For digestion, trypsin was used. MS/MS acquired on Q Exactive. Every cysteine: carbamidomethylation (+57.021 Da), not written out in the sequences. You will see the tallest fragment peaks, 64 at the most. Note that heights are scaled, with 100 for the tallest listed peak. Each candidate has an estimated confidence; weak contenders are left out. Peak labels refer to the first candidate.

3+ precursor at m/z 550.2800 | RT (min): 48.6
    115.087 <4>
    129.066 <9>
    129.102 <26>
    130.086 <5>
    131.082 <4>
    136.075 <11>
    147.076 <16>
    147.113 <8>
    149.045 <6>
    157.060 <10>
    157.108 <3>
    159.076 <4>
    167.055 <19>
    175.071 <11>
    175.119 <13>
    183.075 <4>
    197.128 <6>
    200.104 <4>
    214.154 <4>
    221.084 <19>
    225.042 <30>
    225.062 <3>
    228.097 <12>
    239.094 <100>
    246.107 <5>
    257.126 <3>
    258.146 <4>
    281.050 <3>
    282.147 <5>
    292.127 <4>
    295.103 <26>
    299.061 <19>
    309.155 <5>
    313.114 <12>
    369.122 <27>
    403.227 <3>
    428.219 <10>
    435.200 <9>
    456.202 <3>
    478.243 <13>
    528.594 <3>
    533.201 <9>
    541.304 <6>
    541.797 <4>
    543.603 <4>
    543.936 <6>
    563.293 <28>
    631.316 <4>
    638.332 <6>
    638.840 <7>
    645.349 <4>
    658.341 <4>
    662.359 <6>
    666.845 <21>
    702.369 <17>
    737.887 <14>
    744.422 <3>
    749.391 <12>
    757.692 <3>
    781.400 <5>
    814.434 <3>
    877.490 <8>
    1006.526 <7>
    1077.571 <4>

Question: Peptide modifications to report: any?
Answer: No, none to report.

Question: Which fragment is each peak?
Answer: y1 +R at 175.119, y4 +PYQ at 563.293, y4++ at 282.147, y5 +V at 662.359, y6 +S at 749.391, y7 +K at 877.490, y8 +E at 1006.526, y9 +A at 1077.571, y11++ +PT at 638.332, y12++ +G at 666.845, y13++ +A at 702.369, y14++ +A at 737.887, y15++ +S at 781.400, b2 +SS at 175.071, b3 +A at 246.107, y1-H2O at 157.108, y12-NH3++ at 658.341, b2-H2O at 157.060, b3-H2O at 228.097, a2 at 147.076, internal-AAG at 200.104, immonium Y at 136.075

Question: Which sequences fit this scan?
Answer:
1. SSAAGPTAEKSVPYQR (very strong)

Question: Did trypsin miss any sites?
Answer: The peptide has 1, after K10.